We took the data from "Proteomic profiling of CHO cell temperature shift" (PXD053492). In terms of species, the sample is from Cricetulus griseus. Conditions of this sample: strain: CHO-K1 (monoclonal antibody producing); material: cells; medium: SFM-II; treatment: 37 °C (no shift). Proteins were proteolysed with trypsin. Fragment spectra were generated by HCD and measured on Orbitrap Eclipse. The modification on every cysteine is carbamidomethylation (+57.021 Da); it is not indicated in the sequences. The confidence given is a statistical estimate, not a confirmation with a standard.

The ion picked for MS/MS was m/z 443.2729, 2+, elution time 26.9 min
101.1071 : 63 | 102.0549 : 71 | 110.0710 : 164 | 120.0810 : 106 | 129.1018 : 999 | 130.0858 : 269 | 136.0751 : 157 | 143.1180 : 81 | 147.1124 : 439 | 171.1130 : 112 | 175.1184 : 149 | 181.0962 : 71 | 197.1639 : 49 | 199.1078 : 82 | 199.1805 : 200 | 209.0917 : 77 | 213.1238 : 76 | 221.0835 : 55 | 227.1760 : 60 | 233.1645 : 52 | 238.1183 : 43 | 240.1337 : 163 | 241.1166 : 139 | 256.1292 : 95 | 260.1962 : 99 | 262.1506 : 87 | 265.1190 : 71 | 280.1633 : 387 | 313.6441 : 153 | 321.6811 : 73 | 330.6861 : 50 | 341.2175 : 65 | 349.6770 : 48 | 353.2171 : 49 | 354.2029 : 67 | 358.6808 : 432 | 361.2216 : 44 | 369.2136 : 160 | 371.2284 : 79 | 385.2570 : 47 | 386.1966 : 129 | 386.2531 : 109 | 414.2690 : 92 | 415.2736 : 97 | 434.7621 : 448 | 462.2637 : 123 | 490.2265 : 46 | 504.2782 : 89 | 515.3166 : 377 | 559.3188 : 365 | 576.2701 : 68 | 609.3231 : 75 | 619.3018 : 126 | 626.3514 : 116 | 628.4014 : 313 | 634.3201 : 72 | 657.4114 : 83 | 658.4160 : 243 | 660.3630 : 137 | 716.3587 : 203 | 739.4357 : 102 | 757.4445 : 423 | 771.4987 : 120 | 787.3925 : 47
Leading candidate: KELPSALK
How sure: moderate
Observed mass: 884.531 Da
Fragment annotation:
* 101.11 = a1
* 102.05 = imm E
* 129.10 = y1-H2O
* 130.09 = y1-NH3
* 147.11 = y1
* 238.12 = internal-PSA-H2O
* 240.13 = b2-H2O
* 241.12 = b2-NH3
* 256.13 = internal-PSA
* 260.20 = y2
* 353.22 = b3-H2O
* 354.20 = b3-NH3
* 369.21 = internal-LPSA
* 371.23 = b3
* 434.76 = precursor-NH3(2+)
* 515.32 = y5
* 609.32 = b6-NH3
* 626.35 = b6
* 628.40 = y6
* 739.44 = b7
* 757.44 = y7